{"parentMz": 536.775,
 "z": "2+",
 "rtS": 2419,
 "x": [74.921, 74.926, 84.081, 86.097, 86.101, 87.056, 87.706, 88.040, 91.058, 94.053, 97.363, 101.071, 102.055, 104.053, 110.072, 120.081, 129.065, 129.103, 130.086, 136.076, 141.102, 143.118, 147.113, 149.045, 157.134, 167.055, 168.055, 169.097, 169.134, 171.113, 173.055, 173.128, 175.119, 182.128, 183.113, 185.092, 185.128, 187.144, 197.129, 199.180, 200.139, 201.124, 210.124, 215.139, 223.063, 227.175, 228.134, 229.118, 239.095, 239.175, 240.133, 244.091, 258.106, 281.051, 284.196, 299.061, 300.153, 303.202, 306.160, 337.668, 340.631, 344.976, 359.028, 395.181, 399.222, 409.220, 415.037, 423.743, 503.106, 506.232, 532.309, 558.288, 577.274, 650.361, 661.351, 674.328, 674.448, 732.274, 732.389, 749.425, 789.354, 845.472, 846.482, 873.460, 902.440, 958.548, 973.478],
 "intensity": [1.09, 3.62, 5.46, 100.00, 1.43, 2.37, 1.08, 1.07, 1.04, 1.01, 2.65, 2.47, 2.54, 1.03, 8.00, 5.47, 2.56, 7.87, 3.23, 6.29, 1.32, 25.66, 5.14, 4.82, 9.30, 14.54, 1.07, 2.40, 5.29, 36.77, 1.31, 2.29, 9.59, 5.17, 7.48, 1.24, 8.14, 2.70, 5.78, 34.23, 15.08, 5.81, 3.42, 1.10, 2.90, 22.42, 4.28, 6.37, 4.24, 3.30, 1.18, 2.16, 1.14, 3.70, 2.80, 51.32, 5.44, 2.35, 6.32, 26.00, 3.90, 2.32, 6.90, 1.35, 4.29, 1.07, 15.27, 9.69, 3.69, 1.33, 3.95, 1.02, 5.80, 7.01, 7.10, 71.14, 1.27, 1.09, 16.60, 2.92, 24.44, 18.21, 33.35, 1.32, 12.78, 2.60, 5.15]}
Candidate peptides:
  VAIDPAAEMR 99%
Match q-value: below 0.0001
Organism: Paracoccus denitrificans
Order taken from the database: A6-E8
Ions assigned:
  86.097 imm L/I
  674.328 y6
  171.113 b2
  337.668 y6^2+
  143.118 a2
  789.354 y7
  902.440 y8
  175.119 y1
  157.134 int AI-28
  185.128 int AI
  229.118 int ID
  306.160 y2
  201.124 int ID-28
  577.274 y5
  300.153 int AID
  973.478 y9
  399.222 b4
  284.196 b3
  102.055 imm E
  169.097 int PA
  395.181 y7^2+
  141.102 int PA-28
  240.133 int PAA
  88.040 imm D
  104.053 imm M
Probably co-isolated: ILIAEGTAGVK/2 at m/z 536.32, with y1 147.113, b2 227.175, y3 303.202, y6 532.309, y7 661.351, y8 732.389, y9 845.472

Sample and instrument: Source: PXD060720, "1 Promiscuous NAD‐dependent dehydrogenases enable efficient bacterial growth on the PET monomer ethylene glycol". Sampled organism(s): Paracoccus denitrificans SD1. Proteolytic enzyme: trypsin. Setup: Orbitrap Exploris 480, HCD.